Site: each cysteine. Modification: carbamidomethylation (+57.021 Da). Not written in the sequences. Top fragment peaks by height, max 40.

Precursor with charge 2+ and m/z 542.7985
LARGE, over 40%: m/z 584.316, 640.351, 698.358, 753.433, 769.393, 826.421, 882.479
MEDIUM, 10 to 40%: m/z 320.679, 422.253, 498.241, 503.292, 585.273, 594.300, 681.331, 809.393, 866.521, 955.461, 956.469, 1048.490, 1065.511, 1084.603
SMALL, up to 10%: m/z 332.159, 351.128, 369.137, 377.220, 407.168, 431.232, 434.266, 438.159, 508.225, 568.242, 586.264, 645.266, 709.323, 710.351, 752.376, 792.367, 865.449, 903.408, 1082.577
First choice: SMILHNITR
Chance of being right: 98%
Elemental formula: C46H81N15O13S
Monoisotopic mass: 1083.5859 Da
Precursor error: -3.2 ppm
Intensity explained: 21%
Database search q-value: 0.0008
Measured neutral mass: 1083.582 Da
Order not fixed by the main ion series: S1-M2, N6-R9
Assignments: y(5)^2 320.679 | b(3) 332.159 | y(6)^2 377.220 | y(4) 503.292 | y(5) 640.351 | y(6) 753.433 | y(7) 866.521

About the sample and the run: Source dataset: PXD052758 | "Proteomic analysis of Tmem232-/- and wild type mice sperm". Sample: Mus musculus. Conditions of this sample: material: sperm from caudal epididymis; time: 8 weeks old; multiplexed genotypes: Tmem232 knockout and wild type. The protein sample was treated with trypsin for digestion. The instrument was timsTOF Pro. Fragment peaks have been charge-reduced to 1+ wherever their charge could be determined.